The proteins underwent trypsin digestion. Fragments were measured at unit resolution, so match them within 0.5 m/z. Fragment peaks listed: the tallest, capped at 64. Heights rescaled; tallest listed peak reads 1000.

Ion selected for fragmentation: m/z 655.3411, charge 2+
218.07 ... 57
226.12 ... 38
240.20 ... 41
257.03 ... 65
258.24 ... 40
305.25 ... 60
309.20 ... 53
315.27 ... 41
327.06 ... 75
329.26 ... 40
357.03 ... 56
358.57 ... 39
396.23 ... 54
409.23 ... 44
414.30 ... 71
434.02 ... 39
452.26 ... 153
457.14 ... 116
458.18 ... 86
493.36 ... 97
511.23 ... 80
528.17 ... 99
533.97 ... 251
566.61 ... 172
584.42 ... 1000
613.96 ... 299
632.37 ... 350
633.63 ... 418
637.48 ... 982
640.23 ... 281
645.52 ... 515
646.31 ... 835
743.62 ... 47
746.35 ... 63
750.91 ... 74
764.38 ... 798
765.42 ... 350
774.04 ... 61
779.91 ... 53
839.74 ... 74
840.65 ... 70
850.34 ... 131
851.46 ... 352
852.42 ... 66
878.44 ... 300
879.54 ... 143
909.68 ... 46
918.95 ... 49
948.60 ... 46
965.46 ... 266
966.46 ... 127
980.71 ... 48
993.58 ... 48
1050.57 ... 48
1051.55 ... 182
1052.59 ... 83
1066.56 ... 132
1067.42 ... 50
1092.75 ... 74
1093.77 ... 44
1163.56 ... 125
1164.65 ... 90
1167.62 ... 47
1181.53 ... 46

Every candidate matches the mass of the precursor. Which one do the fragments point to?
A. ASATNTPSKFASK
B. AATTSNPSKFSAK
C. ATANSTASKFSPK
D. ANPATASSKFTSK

AATTSNPSKFSAK, listed as B.

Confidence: confident
Fragment ions:
| m/z | ion |
|---|---|
| 218.07 | y2 |
| 226.12 | b3-H2O |
| 305.25 | y3 |
| 327.06 | b4-H2O |
| 414.30 | b5-H2O |
| 452.26 | y4 |
| 528.17 | b6-H2O |
| 533.97 | y10++ |
| 584.42 | y11++ |
| 646.31 | p-H2O++ |
| 746.35 | y7-H2O |
| 764.38 | y7 |
| 765.42 | y7 iso1 |
| 878.44 | y8 |
| 879.54 | y8 iso1 |
| 965.46 | y9 |
| 966.46 | y9 iso1 |
| 1066.56 | y10 |
| 1067.42 | y10 iso1 |
| 1163.56 | b12 |
| 1164.65 | b12 iso1 |
| 1167.62 | y11 |